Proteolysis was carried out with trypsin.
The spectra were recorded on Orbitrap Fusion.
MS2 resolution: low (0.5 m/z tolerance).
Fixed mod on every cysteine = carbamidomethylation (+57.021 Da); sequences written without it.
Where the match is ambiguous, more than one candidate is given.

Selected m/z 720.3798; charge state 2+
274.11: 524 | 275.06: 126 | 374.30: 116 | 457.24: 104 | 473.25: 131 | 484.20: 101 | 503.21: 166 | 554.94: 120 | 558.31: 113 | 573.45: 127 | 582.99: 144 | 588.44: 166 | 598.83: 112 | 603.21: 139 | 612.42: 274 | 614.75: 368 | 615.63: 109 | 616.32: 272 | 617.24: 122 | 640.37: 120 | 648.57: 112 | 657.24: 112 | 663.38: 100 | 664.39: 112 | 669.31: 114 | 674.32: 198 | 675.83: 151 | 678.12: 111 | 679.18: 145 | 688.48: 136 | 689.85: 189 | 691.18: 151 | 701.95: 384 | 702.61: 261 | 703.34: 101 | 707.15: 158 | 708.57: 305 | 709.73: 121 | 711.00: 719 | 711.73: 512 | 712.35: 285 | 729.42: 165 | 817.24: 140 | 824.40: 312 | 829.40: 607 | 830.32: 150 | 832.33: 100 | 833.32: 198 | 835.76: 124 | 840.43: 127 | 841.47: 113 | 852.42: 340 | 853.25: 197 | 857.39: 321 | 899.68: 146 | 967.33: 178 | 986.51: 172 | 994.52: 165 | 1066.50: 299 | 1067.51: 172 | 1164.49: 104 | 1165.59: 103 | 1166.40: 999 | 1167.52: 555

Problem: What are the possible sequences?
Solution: (pyro)-QVDKEQLINDVR
Conf.: 99%

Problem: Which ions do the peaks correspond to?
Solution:
- 1166.40: b10
- 711.00: p-18^2
- 1167.52: b10+i
- 274.11: y2
- 857.39: y7
- 824.40: b7
- 616.32: y5
- 986.51: y8
- 503.21: y4
- 729.42: y6
- 840.43: y7-17
- 617.24: y5+i

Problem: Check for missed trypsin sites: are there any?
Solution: 1 found, after K4.

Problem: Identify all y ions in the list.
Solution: y2, y4, y5, y6, y7 and y8.

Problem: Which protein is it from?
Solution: 6-phosphogluconate dehydrogenase, decarboxylating (KP509_32G075900, A0A8T2QV89), residues 322 to 333.